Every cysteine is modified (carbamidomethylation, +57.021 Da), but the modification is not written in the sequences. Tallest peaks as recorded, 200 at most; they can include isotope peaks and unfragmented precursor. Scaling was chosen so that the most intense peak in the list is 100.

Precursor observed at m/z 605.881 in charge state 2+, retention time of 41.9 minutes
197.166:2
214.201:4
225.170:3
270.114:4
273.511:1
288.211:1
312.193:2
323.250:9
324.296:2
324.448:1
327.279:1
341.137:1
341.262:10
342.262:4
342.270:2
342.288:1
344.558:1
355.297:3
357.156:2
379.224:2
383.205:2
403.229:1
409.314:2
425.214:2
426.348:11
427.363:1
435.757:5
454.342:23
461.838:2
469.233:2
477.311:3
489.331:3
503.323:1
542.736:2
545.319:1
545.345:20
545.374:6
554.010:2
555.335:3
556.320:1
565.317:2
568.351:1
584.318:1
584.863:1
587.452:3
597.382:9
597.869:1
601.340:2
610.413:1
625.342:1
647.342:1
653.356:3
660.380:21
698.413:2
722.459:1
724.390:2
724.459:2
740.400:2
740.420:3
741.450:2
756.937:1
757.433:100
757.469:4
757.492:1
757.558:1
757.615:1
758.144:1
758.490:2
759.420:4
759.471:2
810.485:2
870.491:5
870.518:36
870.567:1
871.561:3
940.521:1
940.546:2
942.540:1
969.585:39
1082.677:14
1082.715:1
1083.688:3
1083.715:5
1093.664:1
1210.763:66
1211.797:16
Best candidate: KLVLPDGSILR (confident, 99%)
Modified residues: none
Chemical formula: C55H99N15O15
Explained intensity: 73%
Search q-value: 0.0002
Precursor neutral mass: 1209.747 Da
Residues the ladder does not order: G7-S8, L10-R11
Peak annotations: 270.114 internal PDG, 288.211 y2, 323.250 b3-18, 341.262 b3, 342.262 b3 13C, 379.224 y7^2, 426.348 a4, 435.757 y8^2, 454.342 b4, 545.345 y5, 597.382 precursor-17^2, 660.380 y6, 740.400 y7-17, 757.433 y7, 810.485 b8, 870.518 y8, 969.585 y9, 1082.677 y10, 1083.688 y10 13C, 1210.763 precursor

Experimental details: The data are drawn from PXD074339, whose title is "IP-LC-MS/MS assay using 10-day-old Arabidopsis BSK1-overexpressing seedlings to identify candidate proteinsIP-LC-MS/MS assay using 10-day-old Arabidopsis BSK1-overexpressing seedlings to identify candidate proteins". The biological material was derived from Arabidopsis thaliana. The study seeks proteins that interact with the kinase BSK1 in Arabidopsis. Recorded for this sample: material: seedlings; time: 10 days; extract: anti-GFP immunoprecipitation. Enzymatic digestion was performed using trypsin. Acquisition details: instrument timsTOF Pro, fragmentation CID.